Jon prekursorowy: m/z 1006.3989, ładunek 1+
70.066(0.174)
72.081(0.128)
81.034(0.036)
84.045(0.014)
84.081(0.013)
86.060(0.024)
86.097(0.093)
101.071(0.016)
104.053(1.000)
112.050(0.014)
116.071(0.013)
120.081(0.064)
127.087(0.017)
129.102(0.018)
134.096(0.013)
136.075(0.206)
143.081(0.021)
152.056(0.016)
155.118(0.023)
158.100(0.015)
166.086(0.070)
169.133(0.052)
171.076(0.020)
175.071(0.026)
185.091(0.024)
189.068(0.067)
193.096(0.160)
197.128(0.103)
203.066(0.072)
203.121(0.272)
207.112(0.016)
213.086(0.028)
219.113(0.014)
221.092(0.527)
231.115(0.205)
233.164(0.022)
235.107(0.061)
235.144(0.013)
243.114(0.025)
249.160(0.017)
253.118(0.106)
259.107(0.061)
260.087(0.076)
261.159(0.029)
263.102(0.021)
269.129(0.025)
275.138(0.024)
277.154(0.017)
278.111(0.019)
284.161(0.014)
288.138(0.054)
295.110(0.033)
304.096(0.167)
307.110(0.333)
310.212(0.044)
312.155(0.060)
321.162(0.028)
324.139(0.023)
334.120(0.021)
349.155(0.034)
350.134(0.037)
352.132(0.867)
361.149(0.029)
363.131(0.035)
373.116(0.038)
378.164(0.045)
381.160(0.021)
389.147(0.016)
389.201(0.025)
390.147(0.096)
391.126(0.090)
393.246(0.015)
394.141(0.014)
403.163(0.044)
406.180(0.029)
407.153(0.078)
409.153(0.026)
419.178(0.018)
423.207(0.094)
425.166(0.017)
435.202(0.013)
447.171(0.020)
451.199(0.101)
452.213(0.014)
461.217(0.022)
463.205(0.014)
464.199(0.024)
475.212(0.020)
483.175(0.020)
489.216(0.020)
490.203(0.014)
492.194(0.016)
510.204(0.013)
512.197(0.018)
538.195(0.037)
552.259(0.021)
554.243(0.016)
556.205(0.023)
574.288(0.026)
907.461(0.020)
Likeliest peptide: GYMVMGDSF
Match confidence: 0.99
Other contenders: none
Theoretical neutral mass: 1005.3936 Da
Precursor mass error: -2.0 ppm
Explained intensity: 67%
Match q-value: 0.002
Identified fragments: 166.086: y1, 253.118: y2, 425.166: y4, 556.205: y5, 221.092: b2, 352.132: b3, 451.199: b4, 235.107: y2-H2O, 350.134: y3-H2O, 407.153: y4-H2O, 538.195: y5-H2O, 193.096: a2, 324.139: a3, 423.207: a4, 175.071: int. DS-CO, 189.068: int. MG, 203.066: int. DS, 203.121: int. MV-CO, 231.115: int. MV, 260.087: int. GDS, 288.138: int. VMG, 295.110: int. YM, 304.096: int. MGD, 391.126: int. MGDS, 403.163: int. VMGD, 419.178: int. MVMG, 72.081: imm V, 104.053: imm M, 120.081: imm F, 136.075: imm Y

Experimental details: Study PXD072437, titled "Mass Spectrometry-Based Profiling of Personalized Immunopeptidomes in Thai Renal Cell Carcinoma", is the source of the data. The sample was sourced from Homo sapiens. The sample: material: kidney tumour tissue; clinical group: renal cell carcinoma; extract: HLA class I immunopeptides (W6/32 immunoprecipitation); fraction: 5. The peptides were measured without protease digestion. Analysis was carried out on Q Exactive HF.